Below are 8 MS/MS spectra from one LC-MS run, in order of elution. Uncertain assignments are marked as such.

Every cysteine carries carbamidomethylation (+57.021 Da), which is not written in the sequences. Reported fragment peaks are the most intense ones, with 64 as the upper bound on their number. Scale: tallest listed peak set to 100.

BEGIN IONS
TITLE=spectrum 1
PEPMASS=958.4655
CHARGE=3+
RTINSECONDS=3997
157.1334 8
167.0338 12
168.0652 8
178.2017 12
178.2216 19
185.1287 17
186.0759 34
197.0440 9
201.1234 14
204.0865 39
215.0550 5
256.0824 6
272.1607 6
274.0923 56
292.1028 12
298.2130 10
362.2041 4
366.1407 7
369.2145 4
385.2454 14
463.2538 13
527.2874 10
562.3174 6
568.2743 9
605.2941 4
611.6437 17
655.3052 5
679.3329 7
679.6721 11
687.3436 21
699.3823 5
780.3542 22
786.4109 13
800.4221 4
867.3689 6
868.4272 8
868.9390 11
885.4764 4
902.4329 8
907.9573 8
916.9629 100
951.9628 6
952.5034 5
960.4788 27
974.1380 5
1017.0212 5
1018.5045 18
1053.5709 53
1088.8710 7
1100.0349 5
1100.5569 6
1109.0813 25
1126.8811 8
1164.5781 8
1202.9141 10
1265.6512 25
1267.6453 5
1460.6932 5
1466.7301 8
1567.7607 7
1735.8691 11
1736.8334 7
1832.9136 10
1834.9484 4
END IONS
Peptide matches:
  LAISPPATSNPDPAVSHVTNTK with O-linked sugar of composition HexNAc1Hex1NeuAc1 (+656.228 Da) (unlocalised) - 90%
Neutral mass: 2872.375 Da
Matched peaks:
  157.13 a2
  168.07 ox HexNAc-2H2O
  185.13 b2
  186.08 ox HexNAc-H2O
  201.12 internal IS
  204.09 ox HexNAc
  272.16 internal AIS
  274.09 ox NeuAc-H2O
  292.10 ox NeuAc
  298.21 b3
  362.20 y3
  366.14 ox HexHexNAc
  369.21 internal AISP
  385.25 b4
  463.25 y4
  527.29 y10(2+)
  562.32 y5
  568.27 internal PPATSN
  699.38 y6
  786.41 y7
  868.43 y17(2+)
  885.48 y8
  907.96 y18-18(2+)
  916.96 y18(2+)
  951.96 y19-17(2+)
  952.50 b10
  960.48 y19(2+)
  1017.02 y20(2+)
  1053.57 y10
  1109.08 Y0(2+)
  1164.58 b12
  1265.65 y12
  1466.73 y14
  1567.76 y15
  1735.87 y17
  1832.91 y18

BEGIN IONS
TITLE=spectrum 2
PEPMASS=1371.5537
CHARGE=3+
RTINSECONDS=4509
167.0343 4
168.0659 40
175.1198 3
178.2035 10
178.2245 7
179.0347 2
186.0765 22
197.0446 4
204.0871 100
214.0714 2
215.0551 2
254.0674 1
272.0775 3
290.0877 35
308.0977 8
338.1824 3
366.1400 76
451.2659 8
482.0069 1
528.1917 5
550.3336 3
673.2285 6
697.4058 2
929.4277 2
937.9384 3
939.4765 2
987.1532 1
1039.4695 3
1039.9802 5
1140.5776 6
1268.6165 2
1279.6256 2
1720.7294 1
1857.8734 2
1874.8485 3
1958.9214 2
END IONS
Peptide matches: unknown
Neutral mass: 4111.639 Da

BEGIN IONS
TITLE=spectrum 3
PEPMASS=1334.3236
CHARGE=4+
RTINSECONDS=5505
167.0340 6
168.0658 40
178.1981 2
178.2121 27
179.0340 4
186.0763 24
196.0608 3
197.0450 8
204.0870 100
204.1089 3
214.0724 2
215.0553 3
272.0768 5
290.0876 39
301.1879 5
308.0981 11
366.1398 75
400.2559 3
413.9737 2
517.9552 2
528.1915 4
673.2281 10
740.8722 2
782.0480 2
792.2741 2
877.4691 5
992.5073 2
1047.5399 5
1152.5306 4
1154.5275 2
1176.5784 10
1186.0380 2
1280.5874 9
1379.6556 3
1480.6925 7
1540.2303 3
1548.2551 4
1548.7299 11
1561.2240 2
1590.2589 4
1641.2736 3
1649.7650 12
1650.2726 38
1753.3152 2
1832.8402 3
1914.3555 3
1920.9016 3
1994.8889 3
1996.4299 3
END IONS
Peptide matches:
  LSVDKNQYVEPEN(+2236.76)VTVQCDSGYGIVGPK picked at isotope +2 - 90%
Bond coverage: 10 of 27; Neutral mass: 5333.265 Da (M+2 peak); Stretches of unproven order: L1-V9, P11-V14, S20-I24, G26-K28
Matched peaks:
  168.07 ox HexNAc-2H2O
  186.08 ox HexNAc-H2O
  204.09 ox HexNAc
  290.09 ox NeuGc-H2O
  301.19 y3
  308.10 ox NeuGc
  366.14 ox HexHexNAc
  400.26 y4
  528.19 ox Hex2HexNAc
  740.87 y14(2+)
  877.47 y9
  992.51 y10
  1047.54 b9
  1152.53 y11
  1176.58 b10
  1280.59 y12
  1379.66 y13
  1480.69 y14
  1548.26 Y0(2+)
  1649.77 Y1(2+)
  1650.27 Y1(2+) iso1

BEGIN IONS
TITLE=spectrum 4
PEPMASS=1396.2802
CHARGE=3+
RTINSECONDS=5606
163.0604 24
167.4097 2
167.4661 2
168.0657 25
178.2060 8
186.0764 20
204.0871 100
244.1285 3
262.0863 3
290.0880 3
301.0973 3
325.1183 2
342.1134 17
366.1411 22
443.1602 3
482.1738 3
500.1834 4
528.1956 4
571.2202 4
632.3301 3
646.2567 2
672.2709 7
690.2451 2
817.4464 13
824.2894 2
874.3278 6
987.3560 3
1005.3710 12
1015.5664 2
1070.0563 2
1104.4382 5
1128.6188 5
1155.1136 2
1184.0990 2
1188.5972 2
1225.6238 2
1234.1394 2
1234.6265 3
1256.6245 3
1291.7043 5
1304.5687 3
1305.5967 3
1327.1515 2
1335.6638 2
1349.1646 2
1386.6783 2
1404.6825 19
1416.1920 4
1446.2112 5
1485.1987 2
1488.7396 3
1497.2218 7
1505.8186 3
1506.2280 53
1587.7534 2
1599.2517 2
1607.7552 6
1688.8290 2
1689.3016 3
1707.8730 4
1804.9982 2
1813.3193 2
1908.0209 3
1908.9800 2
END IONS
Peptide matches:
  TVDKSTGKPTLYN(+1378.48)VSLVMSDTAGTCY - 90%
Bond coverage: 13 of 25; Neutral mass: 4185.819 Da; Stretches of unproven order: T1-T6, G7-K8, P9-L11, N13-V14, S15-L16, S19-D20, C25-Y26
Matched peaks:
  168.07 ox HexNAc-2H2O
  186.08 ox HexNAc-H2O
  204.09 ox HexNAc
  244.13 internal DK
  262.09 internal TC
  342.11 y2
  366.14 ox HexHexNAc
  443.16 y3
  482.17 y4-18
  500.18 y4
  528.20 ox Hex2HexNAc
  571.22 y5
  632.33 b6
  672.27 y6
  817.45 b8
  874.33 y8
  987.36 y9-18
  1005.37 y9
  1104.44 y10
  1128.62 b11
  1225.62 b24-17(2+)
  1234.14 b24(2+)
  1291.70 b12
  1304.57 y12
  1404.68 Y0(2+)
  1506.23 Y1(2+)
  1607.76 Y2(2+)

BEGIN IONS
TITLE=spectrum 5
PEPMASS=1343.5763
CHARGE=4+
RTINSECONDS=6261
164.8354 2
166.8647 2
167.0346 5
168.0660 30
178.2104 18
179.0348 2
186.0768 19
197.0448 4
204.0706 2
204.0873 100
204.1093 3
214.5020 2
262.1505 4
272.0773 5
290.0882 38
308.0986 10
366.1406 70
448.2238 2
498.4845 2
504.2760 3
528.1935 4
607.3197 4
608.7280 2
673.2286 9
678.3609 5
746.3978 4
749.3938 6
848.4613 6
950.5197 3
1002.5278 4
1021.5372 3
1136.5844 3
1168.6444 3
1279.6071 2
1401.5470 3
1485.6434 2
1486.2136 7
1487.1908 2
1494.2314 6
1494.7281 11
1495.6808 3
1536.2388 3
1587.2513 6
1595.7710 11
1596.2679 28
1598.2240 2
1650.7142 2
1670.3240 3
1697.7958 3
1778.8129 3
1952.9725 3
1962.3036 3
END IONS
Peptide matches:
  VVHAAEAAVTAFNAQNNGSNFQLEEISR, glycosylated (about 2384 Da of glycan, composition uncertain) - 90%
Neutral mass: 5370.276 Da
Matched peaks:
  168.07 ox HexNAc-2H2O
  186.08 ox HexNAc-H2O
  204.09 ox HexNAc
  262.15 y2
  366.14 ox HexHexNAc
  504.28 y4
  528.19 ox Hex2HexNAc
  607.32 b6
  678.36 b7
  746.40 y6
  749.39 b8
  848.46 b9
  1002.53 b11-18
  1021.54 y8
  1494.23 Y0(2+)
  1494.73 Y0(2+) iso1
  1595.77 Y1(2+)
  1596.27 Y1(2+) iso1

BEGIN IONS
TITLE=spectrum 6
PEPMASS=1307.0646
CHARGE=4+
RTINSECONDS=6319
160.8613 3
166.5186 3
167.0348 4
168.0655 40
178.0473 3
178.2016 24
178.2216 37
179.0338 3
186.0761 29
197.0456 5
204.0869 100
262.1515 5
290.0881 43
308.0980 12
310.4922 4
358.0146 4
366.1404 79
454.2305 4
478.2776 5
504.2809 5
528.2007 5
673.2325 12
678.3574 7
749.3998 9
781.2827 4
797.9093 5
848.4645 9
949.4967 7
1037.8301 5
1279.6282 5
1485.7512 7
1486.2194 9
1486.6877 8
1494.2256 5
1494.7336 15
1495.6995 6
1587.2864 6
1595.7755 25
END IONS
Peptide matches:
  VVHAAEAAVTAFNAQNN(+2236.76)GSNFQLEEISR picked at isotope +1 - 90%
Bond coverage: 8 of 27; Neutral mass: 5224.229 Da (M+1 peak); Stretches of unproven order: V1-A5, E6-A7, T10-N16, G18-E24, E25-I26, S27-R28
Matched peaks:
  168.07 ox HexNAc-2H2O
  186.08 ox HexNAc-H2O
  204.09 ox HexNAc
  262.15 y2
  290.09 ox NeuGc-H2O
  308.10 ox NeuGc
  366.14 ox HexHexNAc
  478.28 b5
  504.28 y4
  678.36 b7
  749.40 b8
  797.91 b16(2+)
  848.46 b9
  1279.63 y11
  1494.23 Y0(2+)
  1494.73 Y0(2+) iso1
  1595.78 Y1(2+)

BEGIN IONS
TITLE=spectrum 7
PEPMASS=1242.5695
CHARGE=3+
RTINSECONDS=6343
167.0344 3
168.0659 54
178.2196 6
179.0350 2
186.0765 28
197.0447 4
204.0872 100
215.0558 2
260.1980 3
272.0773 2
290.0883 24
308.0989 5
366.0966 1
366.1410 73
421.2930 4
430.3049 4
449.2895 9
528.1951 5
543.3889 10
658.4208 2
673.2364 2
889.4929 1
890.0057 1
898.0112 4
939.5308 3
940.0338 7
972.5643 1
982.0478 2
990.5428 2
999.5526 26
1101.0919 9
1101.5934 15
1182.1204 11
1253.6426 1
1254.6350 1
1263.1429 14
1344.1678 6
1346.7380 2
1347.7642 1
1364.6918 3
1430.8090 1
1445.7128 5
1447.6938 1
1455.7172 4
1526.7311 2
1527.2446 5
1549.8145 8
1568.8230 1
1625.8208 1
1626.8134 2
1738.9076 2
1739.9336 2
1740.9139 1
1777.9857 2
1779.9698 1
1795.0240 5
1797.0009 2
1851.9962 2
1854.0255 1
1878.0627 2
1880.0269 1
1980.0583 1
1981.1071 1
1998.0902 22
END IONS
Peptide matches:
  VVLHPN(+1929.67)YSQVDIGLIK picked at isotope +1 - 90%
Bond coverage: 5 of 15; Neutral mass: 3724.687 Da (M+1 peak); Stretches of unproven order: V1-H4, P5-V10, G13-L14, I15-K16
Matched peaks:
  168.07 ox HexNAc-2H2O
  186.08 ox HexNAc-H2O
  204.09 ox HexNAc
  260.20 y2
  290.09 ox NeuGc-H2O
  308.10 ox NeuGc
  366.14 ox HexHexNAc
  421.29 a4
  430.30 y4
  449.29 b4
  528.20 ox Hex2HexNAc
  543.39 y5
  658.42 y6
  898.01 Y0(2+)
  999.55 Y1(2+)
  1101.09 Y2(2+)
  1101.59 Y2(2+) iso1
  1182.12 Y3(2+)
  1263.14 Y4(2+)
  1344.17 Y5(2+)
  1346.74 y12
  1795.02 Y0
  1998.09 Y1

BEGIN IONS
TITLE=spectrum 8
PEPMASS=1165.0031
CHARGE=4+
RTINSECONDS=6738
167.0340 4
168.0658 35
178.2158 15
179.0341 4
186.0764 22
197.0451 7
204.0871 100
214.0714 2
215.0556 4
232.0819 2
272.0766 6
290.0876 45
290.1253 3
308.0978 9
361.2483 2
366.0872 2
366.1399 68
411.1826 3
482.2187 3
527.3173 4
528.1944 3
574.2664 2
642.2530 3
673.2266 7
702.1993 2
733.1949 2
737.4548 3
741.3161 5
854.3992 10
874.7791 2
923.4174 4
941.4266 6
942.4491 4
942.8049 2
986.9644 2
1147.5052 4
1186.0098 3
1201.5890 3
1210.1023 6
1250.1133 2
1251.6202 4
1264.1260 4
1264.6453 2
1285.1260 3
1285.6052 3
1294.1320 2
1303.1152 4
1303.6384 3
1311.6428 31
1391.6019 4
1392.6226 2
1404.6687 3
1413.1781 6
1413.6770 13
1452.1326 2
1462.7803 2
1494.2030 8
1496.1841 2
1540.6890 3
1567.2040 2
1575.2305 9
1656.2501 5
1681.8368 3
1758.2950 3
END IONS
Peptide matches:
  CLHACVISPEIMEKYN(+2236.76)ITLK picked at isotope +1 - 90%
Bond coverage: 8 of 19; Protein match: Complement factor H (CFH, H9H3P6); Organism: Macaca mulatta; Neutral mass: 4655.983 Da (M+1 peak); Stretches of unproven order: C1-H3, P9-E13, K14-I17, T18-K20
Matched peaks:
  168.07 ox HexNAc-2H2O
  186.08 ox HexNAc-H2O
  204.09 ox HexNAc
  290.09 ox NeuGc-H2O
  308.10 ox NeuGc
  361.25 y3
  366.14 ox HexHexNAc
  411.18 b3
  482.22 b4
  528.19 ox Hex2HexNAc
  642.25 b5
  741.32 b6
  854.40 b7
  874.78 Y1(3+)
  923.42 b8-18
  941.43 b8
  942.45 Y2(3+)
  1210.10 Y0(2+)
  1311.64 Y1(2+)
  1413.18 Y2(2+)
  1413.68 Y2(2+) iso1
  1494.20 Y3(2+)
  1540.69 b13
  1575.23 Y4(2+)
  1656.25 Y5(2+)

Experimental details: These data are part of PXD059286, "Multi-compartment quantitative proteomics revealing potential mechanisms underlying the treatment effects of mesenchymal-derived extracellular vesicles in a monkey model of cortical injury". Sample origin: Macaca mulatta. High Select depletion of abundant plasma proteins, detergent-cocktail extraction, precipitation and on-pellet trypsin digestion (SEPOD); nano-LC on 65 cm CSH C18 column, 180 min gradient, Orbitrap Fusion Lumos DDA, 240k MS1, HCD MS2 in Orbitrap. Experimental condition: material: depleted plasma; health: cortical injury of primary motor cortex; time: 14 days after injury (before second infusion). Enzyme: trypsin. How were the spectra acquired? On Orbitrap Fusion Lumos, using HCD.